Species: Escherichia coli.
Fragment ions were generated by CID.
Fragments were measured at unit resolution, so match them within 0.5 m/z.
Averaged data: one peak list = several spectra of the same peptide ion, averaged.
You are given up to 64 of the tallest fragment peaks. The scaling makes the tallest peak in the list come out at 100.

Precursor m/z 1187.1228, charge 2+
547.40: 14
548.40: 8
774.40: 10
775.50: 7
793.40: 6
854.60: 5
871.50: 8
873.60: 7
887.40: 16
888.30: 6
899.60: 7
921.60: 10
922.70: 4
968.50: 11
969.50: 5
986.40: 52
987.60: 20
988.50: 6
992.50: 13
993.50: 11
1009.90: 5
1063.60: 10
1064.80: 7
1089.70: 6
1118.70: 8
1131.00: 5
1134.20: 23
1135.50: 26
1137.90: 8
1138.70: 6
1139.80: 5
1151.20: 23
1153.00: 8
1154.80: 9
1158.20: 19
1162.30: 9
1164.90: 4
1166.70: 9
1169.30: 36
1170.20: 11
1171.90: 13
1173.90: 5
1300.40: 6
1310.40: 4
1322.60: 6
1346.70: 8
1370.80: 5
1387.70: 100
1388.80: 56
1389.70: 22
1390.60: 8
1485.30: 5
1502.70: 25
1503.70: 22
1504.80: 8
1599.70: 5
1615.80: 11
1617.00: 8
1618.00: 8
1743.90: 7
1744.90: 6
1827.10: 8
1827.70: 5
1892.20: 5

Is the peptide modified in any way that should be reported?
No modification to report.

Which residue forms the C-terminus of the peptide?
Arginine (R).

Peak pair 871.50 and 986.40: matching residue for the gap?
gap=114.90; residue=aspartate (D); residue mass=115.03

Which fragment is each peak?
547.40 is y5, 774.40 is y7 +NI, 921.60 is y8 +F, 992.50 is y9 +A, 1063.60 is y10 +A, 1387.70 is y13 +PVQ, 1502.70 is y14 +D, 1615.80 is y15 +L, 1743.90 is y16 +Q, 1009.90 is y18^2 +QF, 1137.90 is y21^2 +PGT, 871.50 is b8, 986.40 is b9 +D, 1599.70 is b15, 1827.10 is b17 +NI, 1370.80 is y13-17, 968.50 is b9-18, 775.50 is y7 isotope, 922.70 is y8 isotope, 987.60 is b9 isotope, 1388.80 is y13 isotope, 1503.70 is y14 isotope, 1617.00 is y15 isotope, 1744.90 is y16 isotope

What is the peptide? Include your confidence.
1. VPGTQFQLDPVQAAFNIGAMIR | 99%

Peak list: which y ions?
y5, y7, y8, y9, y10, y13, y14, y15, y16, y18 and y21.